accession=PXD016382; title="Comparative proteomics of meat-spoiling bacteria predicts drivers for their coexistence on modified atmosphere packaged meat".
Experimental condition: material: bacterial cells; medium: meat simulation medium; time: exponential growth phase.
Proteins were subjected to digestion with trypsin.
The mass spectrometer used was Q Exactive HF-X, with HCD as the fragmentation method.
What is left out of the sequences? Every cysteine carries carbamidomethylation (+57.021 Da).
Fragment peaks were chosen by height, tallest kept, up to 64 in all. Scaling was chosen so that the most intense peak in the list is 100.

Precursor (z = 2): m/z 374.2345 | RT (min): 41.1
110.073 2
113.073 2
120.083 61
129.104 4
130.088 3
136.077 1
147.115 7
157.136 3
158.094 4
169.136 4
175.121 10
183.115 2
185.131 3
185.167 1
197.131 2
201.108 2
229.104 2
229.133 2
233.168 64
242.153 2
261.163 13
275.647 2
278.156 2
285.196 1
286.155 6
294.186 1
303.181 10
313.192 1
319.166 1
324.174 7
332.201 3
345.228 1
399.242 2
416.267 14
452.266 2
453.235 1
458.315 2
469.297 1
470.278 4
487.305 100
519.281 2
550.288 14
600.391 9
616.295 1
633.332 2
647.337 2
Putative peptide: FIALGAR
Probability correct: 0.99
PTMs: none; Calculated mass: 746.4439 Da; Cleavages seen: 5 of 6; Protein: ATP-dependent zinc metalloprotease FtsH (ftsH, A0AAW9K6C1); Position in protein: 217-223; Species: Carnobacterium maltaromaticum
Matched peaks:
110.073 2 unknown
113.073 2 unknown
120.083 61 Imm-F
129.104 4 unknown
130.088 3 unknown
136.077 1 unknown
147.115 7 unknown
157.136 3 internal IA-CO
158.094 4 y(1)-NH3
169.136 4 unknown
175.121 10 y(1)
183.115 2 unknown
185.131 3 internal IA
185.167 1 unknown
197.131 2 unknown
201.108 2 unknown
229.104 2 unknown
229.133 2 y(2)-NH3
233.168 64 a(2)
242.153 2 internal ALG
261.163 13 b(2)
275.647 2 unknown
278.156 2 unknown
285.196 1 unknown
286.155 6 y(3)-NH3
294.186 1 unknown
303.181 10 y(3)
313.192 1 internal ALGA
319.166 1 unknown
324.174 7 unknown
332.201 3 b(3)
345.228 1 unknown
399.242 2 y(4)-NH3
416.267 14 y(4)
452.266 2 unknown
453.235 1 unknown
458.315 2 unknown
469.297 1 unknown
470.278 4 y(5)-NH3
487.305 100 y(5)
519.281 2 unknown
550.288 14 unknown
600.391 9 y(6)
616.295 1 unknown
633.332 2 unknown
647.337 2 unknown